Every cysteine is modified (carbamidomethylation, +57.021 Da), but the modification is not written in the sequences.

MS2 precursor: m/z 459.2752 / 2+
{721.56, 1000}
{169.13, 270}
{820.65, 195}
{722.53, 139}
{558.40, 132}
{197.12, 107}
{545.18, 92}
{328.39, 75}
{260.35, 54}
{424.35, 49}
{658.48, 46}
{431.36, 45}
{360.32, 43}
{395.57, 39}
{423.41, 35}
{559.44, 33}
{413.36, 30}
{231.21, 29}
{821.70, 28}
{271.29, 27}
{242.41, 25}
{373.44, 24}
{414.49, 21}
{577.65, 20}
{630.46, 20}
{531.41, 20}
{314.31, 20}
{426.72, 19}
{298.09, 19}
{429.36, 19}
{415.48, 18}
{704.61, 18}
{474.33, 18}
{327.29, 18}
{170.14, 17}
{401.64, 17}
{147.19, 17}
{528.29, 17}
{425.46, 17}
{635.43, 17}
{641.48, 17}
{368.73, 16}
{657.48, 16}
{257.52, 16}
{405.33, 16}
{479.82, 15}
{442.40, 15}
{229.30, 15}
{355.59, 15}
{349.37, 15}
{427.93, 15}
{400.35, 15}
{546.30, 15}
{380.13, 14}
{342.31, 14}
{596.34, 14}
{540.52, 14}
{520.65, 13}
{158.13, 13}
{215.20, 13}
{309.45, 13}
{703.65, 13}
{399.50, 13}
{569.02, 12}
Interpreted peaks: 260.35 [y2], 373.44 [y3], 558.40 [y5], 721.56 [y6], 820.65 [y7], 197.12 [b2], 360.32 [b3], 658.48 [b6], 242.41 [y2-H2O], 169.13 [a2], 630.46 [a6], 559.44 [y5 13C], 722.53 [y6 13C], 821.70 [y7 13C]
Possible peptides: {"PVYNAILK": "99%"}
Modified residues: none; Molecular formula: C44H72N10O11; Calculated mass: 916.5382 Da; Explained intensity: 66%; Bond coverage: 5 of 7; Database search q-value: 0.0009; Protein: U5 small nuclear ribonucleoprotein 200 kDa helicase (Brr2, Q9VUV9); Protein positions: 1544-1551; Measured neutral mass: 916.536 Da

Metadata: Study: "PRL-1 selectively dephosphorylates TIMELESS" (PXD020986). The sample comes from Drosophila melanogaster. tagged TIM or PER with kinases, plus PRL-1 or PRL-1 dsRNA. Experimental condition: strain: S2; material: cells, immunoprecipitated gel band. Protein cleavage by trypsin. The peptide ions were fragmented by CID; the mass spectrometer was LTQ Orbitrap Elite. Fragment tolerance: 0.5 m/z.